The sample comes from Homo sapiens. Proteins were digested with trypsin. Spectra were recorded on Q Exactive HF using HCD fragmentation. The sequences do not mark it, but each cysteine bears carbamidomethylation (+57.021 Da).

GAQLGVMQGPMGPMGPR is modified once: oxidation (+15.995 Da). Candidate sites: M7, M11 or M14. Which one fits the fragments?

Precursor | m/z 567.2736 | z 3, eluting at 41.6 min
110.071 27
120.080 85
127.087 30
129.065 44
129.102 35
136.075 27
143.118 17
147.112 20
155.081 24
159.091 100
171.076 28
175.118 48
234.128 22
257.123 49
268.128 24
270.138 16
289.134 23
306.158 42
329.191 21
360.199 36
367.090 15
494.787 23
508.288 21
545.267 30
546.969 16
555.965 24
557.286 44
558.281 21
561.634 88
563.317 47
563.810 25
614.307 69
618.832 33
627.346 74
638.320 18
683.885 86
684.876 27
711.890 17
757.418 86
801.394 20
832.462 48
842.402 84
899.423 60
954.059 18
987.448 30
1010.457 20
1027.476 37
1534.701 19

GAQLGVM(ox)QGPMGPMGPR, modified at M7. The fragment evidence, b8 at 801.394, y9 at 899.423 and y10 at 1027.476, agrees with M7 but not with M11. Putting the modification on M7 matches y5 at 557.286, y6 at 614.307 and y9 at 899.423; putting it on M14 does not.

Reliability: 0.99
Fragment assignments: 175.118 = y1; 329.191 = y3; 557.286 = y5; 614.307 = y6; 842.402 = y8; 899.423 = y9; 1027.476 = y10; 129.065 = b2; 257.123 = b3; 801.394 = b8; 1010.457 = y10-NH3; 508.288 = b6-H2O